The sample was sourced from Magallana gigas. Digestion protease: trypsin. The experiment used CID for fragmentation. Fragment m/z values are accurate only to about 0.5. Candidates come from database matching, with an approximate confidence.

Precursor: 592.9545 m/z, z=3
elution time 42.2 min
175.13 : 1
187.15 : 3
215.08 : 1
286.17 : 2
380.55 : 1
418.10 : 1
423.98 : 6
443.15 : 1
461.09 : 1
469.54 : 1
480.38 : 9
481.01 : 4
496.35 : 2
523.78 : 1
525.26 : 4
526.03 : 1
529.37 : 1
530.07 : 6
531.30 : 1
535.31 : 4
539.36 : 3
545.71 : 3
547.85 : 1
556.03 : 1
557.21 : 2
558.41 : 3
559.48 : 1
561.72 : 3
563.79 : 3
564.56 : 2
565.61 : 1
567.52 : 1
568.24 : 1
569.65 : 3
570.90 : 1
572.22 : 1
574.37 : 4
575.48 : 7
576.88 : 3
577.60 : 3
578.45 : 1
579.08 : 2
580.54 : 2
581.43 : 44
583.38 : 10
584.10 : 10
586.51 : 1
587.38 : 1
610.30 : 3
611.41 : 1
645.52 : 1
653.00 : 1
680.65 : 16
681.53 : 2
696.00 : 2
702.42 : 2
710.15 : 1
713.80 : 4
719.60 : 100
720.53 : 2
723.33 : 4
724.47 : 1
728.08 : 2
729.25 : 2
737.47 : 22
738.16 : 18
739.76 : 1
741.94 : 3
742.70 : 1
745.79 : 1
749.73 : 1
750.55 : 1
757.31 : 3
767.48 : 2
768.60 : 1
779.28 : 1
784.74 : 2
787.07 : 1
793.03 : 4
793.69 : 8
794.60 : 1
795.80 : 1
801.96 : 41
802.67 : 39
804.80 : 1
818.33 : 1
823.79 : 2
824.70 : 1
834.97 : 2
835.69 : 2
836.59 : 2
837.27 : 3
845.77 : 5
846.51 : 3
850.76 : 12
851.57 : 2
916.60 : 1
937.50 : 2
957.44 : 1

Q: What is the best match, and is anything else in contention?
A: SSENWDVISNNEVKR
Assignment confidence: almost certain

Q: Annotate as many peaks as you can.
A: 846.51 = y(7); 423.98 = y(7)²⁺; 480.38 = y(8)²⁺; 530.07 = y(9)²⁺; 680.65 = y(11)²⁺; 737.47 = y(12)²⁺; 738.16 = b(13)²⁺; 793.69 = b(14)-NH3²⁺ or y(13)-NH3²⁺; 801.96 = y(13)²⁺ or b(14)²⁺

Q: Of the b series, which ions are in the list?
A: b13.

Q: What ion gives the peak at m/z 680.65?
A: The ion at m/z 680.65 is y(11)²⁺, corresponding to the last 11 residues (WDVISNNEVKR), charge 2+.

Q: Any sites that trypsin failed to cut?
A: Cleavage did not occur after K14; the total is 1.

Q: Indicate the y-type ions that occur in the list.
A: y7, y8, y9, y11 and y12.